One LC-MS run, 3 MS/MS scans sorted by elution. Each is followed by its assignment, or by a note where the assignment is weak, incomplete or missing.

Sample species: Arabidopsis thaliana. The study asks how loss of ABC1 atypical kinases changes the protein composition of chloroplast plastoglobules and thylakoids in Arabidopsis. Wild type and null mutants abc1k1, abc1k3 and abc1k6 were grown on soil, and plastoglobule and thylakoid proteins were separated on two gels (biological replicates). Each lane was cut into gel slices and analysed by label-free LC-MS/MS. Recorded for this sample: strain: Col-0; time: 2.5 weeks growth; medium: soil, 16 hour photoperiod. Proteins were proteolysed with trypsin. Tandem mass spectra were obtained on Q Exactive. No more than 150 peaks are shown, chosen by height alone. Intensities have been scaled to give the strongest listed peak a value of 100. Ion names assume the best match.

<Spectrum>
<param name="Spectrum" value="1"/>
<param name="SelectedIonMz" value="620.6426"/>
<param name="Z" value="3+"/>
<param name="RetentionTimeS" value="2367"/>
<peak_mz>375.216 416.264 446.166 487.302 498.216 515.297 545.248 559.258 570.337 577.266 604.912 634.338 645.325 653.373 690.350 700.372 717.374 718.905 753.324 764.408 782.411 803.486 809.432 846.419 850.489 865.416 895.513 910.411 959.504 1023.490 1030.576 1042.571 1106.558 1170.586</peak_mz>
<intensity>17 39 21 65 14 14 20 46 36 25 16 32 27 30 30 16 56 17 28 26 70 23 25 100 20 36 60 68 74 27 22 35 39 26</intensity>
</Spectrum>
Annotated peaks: y3 = 416.264; y4 = 487.302; b5-H2O = 559.258; y5-CH4SO = 570.337; b5 = 577.266; y5 = 634.338; b6 = 690.350; y6-CH4SO = 717.374; y7-CH4SO = 846.419; y7 = 910.411; y8-CH4SO = 959.504
Interpretation: LEGYNLFLEM[+15.9949]M[+15.9949]AQIR
Confidence: high
Other candidates: nothing close
Bond coverage: 6 of 14 | Observed mass: 1858.906 Da

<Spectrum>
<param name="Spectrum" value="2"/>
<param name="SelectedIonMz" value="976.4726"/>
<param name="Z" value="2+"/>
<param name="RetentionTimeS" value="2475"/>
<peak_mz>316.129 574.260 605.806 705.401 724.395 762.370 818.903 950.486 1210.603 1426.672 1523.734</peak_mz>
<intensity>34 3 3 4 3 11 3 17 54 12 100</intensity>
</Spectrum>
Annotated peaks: b2 = 316.129; y10^2 = 605.806; y6 = 724.395; y13^2 = 762.370; y14^2 = 818.903; y8 = 950.486; y10 = 1210.603; y12 = 1426.672; y13 = 1523.734
Interpretation: WEIPSEPYPEETSLFK
Confidence: fairly high
Other candidates: nothing close
Bond coverage: 6 of 15 | Observed mass: 1950.931 Da

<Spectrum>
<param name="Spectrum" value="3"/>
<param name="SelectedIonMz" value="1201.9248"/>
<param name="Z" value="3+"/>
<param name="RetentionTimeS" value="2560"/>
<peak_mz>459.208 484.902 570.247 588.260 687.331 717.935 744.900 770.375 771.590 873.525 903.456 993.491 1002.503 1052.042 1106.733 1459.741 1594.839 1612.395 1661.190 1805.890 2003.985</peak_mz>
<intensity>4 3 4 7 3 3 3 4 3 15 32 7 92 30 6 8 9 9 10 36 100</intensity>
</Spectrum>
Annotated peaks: b4 = 459.208; b5-H2O = 570.247; b5 = 588.260; b6 = 687.331; b7-H2O = 770.375; y7 = 873.525; y16^2 = 903.456; y18-H2O^2 = 993.491; y18^2 = 1002.503; y19^2 = 1052.042; y16 = 1805.890; y18 = 2003.985
Interpretation: DTELEVTQEELDVVPTPDESSDSSKPIEFLVR
Confidence: low
Other candidates: nothing close
Observed mass: 3602.753 Da